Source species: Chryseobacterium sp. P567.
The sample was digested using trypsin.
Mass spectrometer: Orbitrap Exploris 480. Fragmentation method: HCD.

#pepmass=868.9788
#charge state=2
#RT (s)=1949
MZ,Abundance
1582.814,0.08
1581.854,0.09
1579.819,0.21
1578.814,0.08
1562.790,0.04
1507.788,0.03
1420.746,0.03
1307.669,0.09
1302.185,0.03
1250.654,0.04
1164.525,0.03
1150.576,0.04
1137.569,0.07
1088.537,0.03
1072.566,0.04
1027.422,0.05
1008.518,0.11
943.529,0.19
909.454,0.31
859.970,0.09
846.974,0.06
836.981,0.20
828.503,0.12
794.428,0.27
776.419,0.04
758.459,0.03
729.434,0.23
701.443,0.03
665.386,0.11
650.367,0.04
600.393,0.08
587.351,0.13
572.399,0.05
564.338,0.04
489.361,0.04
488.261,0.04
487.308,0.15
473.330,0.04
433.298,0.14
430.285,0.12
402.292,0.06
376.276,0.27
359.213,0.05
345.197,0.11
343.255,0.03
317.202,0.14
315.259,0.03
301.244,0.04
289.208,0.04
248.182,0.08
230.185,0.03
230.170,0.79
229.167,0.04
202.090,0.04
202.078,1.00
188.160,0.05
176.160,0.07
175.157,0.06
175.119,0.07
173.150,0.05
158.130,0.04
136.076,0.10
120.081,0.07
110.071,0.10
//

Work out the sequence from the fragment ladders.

The neutral mass of the precursor (m/z 868.9788, 2+) is 1735.943 Da.

y ladder from the C-terminus, baseline water + proton = 19.018:
y1 376.276: +357.258 = K(+229.16)
y2 433.298: +57.022 = G
y3 564.338: +131.040 = M
y4 665.386: +101.048 = T
y5 794.428: +129.042 = E
y6 909.454: +115.026 = maybe D
y7 1008.518: +99.064 = V
y8 1137.569: +129.051 = E
y9 1250.654: +113.085 = L/I
y10 1307.669: +57.015 = G
y11 1420.746: +113.077 = L/I
MH+ minus the last y ion: 316.20 = S with the terminal +229.16

Reading the b ions from the N-terminus, with a proton (1.007) as the start:
b1 317.202: +316.195 = S with the terminal +229.16
b2 430.285: +113.083 = L/I
b3 487.308: +57.023 = G
b4 600.393: +113.085 = L/I
b5 729.434: +129.041 = E
b6 828.503: +99.069 = V
b7 943.529: +115.026 = maybe D
b8 1072.566: +129.037 = E

The steps fix [TMT6plex]-SLGLEV[gap 115.026]ETMGK[TMT6plex], where a mass stands for residues that they leave open. Leu and Ile weigh the same, so both are written L.

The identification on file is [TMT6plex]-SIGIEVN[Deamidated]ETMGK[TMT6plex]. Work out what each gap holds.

115.026 = N[Deamidated] (calculated 115.027)
Its calculated mass is 1735.943 Da, and the precursor gives 1735.943.

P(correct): 0.99
Peak identities:
- 230.170: tag ion
- 909.454: y6
- 376.276: y1
- 794.428: y5
- 729.434: b5
- 943.529: b7
- 487.308: b3
- 317.202: b1
- 433.298: y2
- 828.503: b6
- 430.285: b2
- 1008.518: y7
- 665.386: y4
- 859.970: precursor-H2O++
- 1307.669: y10
- 600.393: b4
- 1137.569: y8
- 402.292: a2
- 572.399: a4
- 564.338: y3
- 776.419: y5-H2O
- 1072.566: b8
- 289.208: a1
- 1250.654: y9
- 701.443: a5
- 1420.746: y11